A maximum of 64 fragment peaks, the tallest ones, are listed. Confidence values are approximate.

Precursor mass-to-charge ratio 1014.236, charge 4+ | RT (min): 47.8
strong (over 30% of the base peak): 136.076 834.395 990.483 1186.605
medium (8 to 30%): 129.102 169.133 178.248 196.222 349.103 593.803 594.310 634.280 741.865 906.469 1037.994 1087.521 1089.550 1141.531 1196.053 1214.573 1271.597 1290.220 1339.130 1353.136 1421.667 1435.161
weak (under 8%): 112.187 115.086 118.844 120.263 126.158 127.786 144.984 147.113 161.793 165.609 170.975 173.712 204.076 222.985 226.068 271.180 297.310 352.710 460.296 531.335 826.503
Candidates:
  LAEENIHVDLGSDQTSLHNPWAGGYYPVGVSLEESNR [0.90]
Modified residues: none
Molecular formula: C177H265N49O61
Theoretical neutral mass: 4052.9141 Da
Share of listed intensity explained: 57%
Bond coverage: 9 of 36
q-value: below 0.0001
Protein's organism: Prevotella intermedia
Measured neutral mass: 4052.915 Da
Residues the ladder does not order: L1-V8, D9-A22, G29-V30, S31-L32, E33-R37
Fragment matches: 634.280 (y5) | 834.395 (y7 +SL) | 990.483 (y9 +GV) | 1089.550 (y10 +V) | 1186.605 (y11 +P) | 593.803 (y11^2) | 906.469 (b8) | 1214.573 (b22^2) | 1271.597 (b24^2 +GG) | 1353.136 (b25^2 +Y) | 136.076 (imm. Y) | 594.310 (y11^2+i)

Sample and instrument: The origin of the sample is Prevotella intermedia ATCC 25611 = DSM 20706. Experimental condition: strain: ATCC 25611. The digest was prepared with trypsin. These spectra were measured on Orbitrap Fusion Lumos.